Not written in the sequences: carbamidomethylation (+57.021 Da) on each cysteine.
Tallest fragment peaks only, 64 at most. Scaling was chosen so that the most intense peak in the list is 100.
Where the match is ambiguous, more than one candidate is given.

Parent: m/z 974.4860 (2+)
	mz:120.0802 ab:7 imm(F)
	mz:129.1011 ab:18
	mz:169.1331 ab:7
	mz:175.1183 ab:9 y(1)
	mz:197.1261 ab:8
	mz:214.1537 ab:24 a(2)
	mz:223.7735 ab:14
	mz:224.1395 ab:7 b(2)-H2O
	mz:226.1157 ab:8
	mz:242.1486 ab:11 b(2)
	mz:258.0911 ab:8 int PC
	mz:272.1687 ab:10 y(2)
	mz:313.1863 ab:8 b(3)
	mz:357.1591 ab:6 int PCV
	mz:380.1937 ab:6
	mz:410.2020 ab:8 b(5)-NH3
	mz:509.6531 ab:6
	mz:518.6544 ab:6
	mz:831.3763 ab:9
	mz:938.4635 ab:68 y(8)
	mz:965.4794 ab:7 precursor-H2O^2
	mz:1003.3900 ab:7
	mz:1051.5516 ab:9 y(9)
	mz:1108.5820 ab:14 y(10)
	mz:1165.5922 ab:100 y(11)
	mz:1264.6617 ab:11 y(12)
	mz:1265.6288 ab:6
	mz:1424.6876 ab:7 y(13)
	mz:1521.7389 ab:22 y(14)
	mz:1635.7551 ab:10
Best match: QLAGGPCVGGLPSYATFPR - 0.99
Modified residues: only the fixed ones; Chemical formula: C87H134N24O25S; Calculated mass: 1946.9673 Da; Precursor mass error: -5.0 ppm; Intensity explained: 76%; Bond coverage: 11 of 18; Source protein: OTU domain-containing protein 7B (Otud7b, B2RUR8); Location: 715-733

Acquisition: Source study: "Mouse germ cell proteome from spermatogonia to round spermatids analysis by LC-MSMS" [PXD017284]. Taxon: Mus musculus. Sample details: material: male germ cells; fraction: fraction 5. For digestion, trypsin was used. Instrument and fragmentation method: Q Exactive HF, HCD.